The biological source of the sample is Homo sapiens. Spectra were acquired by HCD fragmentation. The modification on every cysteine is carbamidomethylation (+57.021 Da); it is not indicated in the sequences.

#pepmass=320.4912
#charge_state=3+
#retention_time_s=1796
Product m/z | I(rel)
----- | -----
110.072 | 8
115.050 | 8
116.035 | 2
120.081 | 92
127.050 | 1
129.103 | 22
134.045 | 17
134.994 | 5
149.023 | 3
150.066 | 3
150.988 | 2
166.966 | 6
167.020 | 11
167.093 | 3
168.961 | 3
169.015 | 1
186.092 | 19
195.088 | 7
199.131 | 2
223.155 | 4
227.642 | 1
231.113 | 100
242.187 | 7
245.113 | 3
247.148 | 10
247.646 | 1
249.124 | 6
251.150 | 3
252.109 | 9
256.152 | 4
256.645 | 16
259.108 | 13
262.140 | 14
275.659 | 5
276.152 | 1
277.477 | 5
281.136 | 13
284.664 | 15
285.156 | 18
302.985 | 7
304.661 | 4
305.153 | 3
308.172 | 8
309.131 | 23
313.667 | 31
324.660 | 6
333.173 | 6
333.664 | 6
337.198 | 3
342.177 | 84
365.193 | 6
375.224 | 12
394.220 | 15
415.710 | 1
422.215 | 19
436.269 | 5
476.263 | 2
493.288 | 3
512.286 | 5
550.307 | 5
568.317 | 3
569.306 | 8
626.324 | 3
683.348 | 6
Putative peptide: EFGGGHIKD
Match probability: 99%
PTMs: none | Monoisotopic mass: 958.4508 Da | Error: +1.0 ppm | Cleavages seen: 8 of 8 | Neutral mass: 958.452 Da
Explained peaks: Imm-H 110.07 | internal-GG 115.05 | y_1-H2O 116.04 | Imm-F 120.08 | y_1 134.05 | internal-GH-CO 167.09 | internal-GH 195.09 | internal-HI-CO 223.16 | internal-IK 242.19 | y_2-NH3 245.11 | a_2 249.12 | internal-HI 251.15 | internal-GGH 252.11 | y_4^2 256.65 | b_2-H2O 259.11 | y_2 262.14 | y_5-H2O^2 276.15 | y_8^3 277.48 | y_5^2 285.16 | y_6-H2O^2 304.66 | y_6-NH3^2 305.15 | internal-GHI 308.17 | internal-GGGH 309.13 | y_6^2 313.67 | y_7-H2O^2 333.17 | y_7-NH3^2 333.66 | y_7^2 342.18 | internal-GGHI 365.19 | y_3 375.22 | y_8^2 415.71 | internal-GHIK 436.27 | y_4 512.29 | y_5 569.31 | y_6 626.32 | y_7 683.35